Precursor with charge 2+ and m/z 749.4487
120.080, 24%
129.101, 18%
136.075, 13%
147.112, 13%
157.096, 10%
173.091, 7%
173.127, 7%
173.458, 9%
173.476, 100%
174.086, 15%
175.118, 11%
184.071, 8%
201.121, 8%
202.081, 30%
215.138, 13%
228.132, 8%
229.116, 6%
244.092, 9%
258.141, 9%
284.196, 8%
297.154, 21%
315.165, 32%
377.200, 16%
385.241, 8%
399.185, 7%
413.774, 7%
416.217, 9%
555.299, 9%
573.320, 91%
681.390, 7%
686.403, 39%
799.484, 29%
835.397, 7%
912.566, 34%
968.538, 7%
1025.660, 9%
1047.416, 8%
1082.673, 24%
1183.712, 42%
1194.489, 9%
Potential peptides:
1. NSITGLLLLPVTEK (99%)
Mods: none | Elemental formula: C68H120N16O21 | Precursor mass error: +1.0 ppm | Cleavages seen: 10 of 13 | Source protein: Epiplakin-like protein (ROHU_003980, A0A498NQT4) | Position in protein: 1412-1425 | Precursor neutral mass: 1496.883 Da
Peak identities:
  573.320 y5
  1183.712 y11
  686.403 y6
  912.566 y8
  315.165 b3
  202.081 b2
  799.484 y7
  1082.673 y10
  297.154 b3-H2O
  129.101 y1-H2O
  377.200 y3
  174.086 a2
  215.138 IT internal
  147.112 y1
  1025.660 y9
  258.141 y2-H2O
  201.121 SI internal
  284.196 GLL internal
  385.241 ITGL internal
  184.071 b2-H2O
  173.127 SI-CO internal
  399.185 b4-NH3
  681.390 b7-H2O

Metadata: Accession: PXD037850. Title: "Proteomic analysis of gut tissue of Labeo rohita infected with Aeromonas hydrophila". Organism: Labeo rohita. Conditions of this sample: material: intestine tissue; treatment: vehicle (PBS injection); time: 48 hours post infection. Protease used: trypsin. Recorded with HCD fragmentation (instrument: Orbitrap Fusion).